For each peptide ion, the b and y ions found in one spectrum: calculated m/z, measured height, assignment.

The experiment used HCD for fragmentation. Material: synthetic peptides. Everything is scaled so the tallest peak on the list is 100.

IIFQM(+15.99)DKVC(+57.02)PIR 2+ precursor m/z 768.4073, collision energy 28
175.119 <15> (y1)
227.175 <23> (b2)
385.256 <17> (y3)
545.286 <27> (y4)
581.789 <12> (y9++)
644.355 <15> (y5)
655.323 <100> (y10++)
711.865 <15> (y11++)
764.365 <6> (b6)
772.450 <18> (y6)
887.477 <14> (y7)
991.528 <7> (b8)
1162.571 <9> (y9)
1309.639 <20> (y10)

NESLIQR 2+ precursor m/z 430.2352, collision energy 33
175.119 <62> (y1)
244.093 <17> (b2)
303.178 <35> (y2)
416.262 <48> (y3)
529.346 <40> (y4)
616.378 <100> (y5)
745.420 <11> (y6)

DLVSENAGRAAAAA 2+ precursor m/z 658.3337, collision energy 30
161.092 <22> (y2)
229.118 <100> (b2)
232.129 <6> (y3)
303.166 <1> (y4)
328.187 <28> (b3)
415.219 <7> (b4)
471.736 <16> (b9++)
507.254 <26> (b10++)
530.305 <2> (y6)
542.773 <10> (b11++)
544.261 <2> (b5)
578.291 <3> (b12++)
587.326 <22> (y7)
613.810 <2> (b13++)
658.363 <35> (y8)
729.341 <5> (b7)
772.406 <30> (y9)
901.449 <17> (y10)
942.464 <5> (b9)
988.481 <80> (y11)
1084.538 <15> (b11)
1087.549 <13> (y12)
1155.575 <16> (b12)

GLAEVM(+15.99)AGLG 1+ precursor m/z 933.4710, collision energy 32
171.113 <31> (b2)
242.150 <77> (b3)
317.182 <17> (y4)
371.193 <100> (b4)
464.217 <72> (y5)
470.261 <49> (b5)
563.286 <28> (y6)
617.296 <51> (b6)
688.333 <42> (b7)
745.355 <54> (b8)
858.439 <25> (b9)

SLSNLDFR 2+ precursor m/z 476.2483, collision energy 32
175.119 <6> (y1)
201.123 <21> (b2)
288.155 <2> (b3)
322.187 <61> (y2)
437.214 <13> (y3)
550.298 <10> (y4)
664.341 <16> (y5)
751.373 <100> (y6)